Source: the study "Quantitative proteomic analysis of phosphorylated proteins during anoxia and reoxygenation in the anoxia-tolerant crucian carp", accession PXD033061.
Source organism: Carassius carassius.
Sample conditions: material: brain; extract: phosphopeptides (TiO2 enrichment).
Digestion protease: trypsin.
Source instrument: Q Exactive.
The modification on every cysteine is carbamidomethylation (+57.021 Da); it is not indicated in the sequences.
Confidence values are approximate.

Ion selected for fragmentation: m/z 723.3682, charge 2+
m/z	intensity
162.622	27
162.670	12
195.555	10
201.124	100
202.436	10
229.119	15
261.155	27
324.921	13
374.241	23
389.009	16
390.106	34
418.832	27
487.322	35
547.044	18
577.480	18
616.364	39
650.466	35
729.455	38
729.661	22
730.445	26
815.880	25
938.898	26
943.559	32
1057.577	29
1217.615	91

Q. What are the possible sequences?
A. DICNDVLELLNK (almost certain)

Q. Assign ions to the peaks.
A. 201.12 a2; 1217.62 y10; 616.36 y5; 729.46 y6; 487.32 y4; 390.11 CND internal; 943.56 y8; 1057.58 y9; 261.16 y2; 374.24 y3; 229.12 b2